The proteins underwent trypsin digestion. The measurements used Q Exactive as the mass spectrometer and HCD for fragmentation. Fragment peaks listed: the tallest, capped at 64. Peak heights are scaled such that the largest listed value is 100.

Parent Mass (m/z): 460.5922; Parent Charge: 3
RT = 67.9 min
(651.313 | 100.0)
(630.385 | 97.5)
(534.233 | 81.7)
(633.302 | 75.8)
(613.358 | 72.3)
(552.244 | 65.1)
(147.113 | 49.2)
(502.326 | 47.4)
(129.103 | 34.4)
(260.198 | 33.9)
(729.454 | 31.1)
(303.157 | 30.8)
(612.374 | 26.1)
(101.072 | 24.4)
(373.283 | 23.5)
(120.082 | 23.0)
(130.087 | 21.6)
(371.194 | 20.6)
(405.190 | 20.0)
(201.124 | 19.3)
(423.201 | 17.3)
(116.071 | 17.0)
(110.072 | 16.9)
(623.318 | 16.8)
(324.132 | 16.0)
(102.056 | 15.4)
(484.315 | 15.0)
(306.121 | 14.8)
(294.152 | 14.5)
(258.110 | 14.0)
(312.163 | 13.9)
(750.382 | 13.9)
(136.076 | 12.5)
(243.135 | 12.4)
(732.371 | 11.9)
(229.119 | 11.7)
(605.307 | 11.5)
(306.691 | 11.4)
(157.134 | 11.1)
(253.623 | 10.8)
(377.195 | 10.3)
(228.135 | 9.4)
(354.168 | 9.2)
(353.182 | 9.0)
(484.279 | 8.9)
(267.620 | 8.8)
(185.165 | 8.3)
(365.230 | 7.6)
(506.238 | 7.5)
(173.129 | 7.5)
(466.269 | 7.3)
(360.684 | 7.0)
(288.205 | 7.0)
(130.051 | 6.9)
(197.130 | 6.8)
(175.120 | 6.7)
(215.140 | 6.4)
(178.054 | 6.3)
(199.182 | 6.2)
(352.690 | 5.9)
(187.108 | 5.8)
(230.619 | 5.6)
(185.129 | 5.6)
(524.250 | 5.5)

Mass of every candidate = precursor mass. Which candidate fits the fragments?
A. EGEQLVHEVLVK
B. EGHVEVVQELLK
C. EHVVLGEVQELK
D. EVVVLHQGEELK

EGHVEVVQELLK, choice B.

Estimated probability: 99%
Labelled peaks: 101.07 is Q immonium; 102.06 is a1; 110.07 is H immonium; 129.10 is y1-H2O; 130.09 is y1-NH3; 147.11 is y1; 201.12 is int VE-CO; 215.14 is int EL-CO; 228.14 is int VQ; 229.12 is int VE; 243.14 is int EL; 258.11 is int QE; 260.20 is y2; 267.62 is b5-H2O++; 306.12 is b3-H2O; 306.69 is y5-H2O++; 324.13 is b3; 353.18 is int QEL-H2O; 365.23 is y6++; 371.19 is int QEL; 373.28 is y3; 405.19 is b4-H2O; 423.20 is b4; 484.28 is int QELL; 484.32 is y4-H2O; 502.33 is y4; 524.25 is a5; 534.23 is b5-H2O; 552.24 is b5; 612.37 is y5-H2O; 613.36 is y5-NH3; 623.32 is a6; 630.39 is y5; 633.30 is b6-H2O; 651.31 is b6; 729.45 is y6; 732.37 is b7-H2O; 750.38 is b7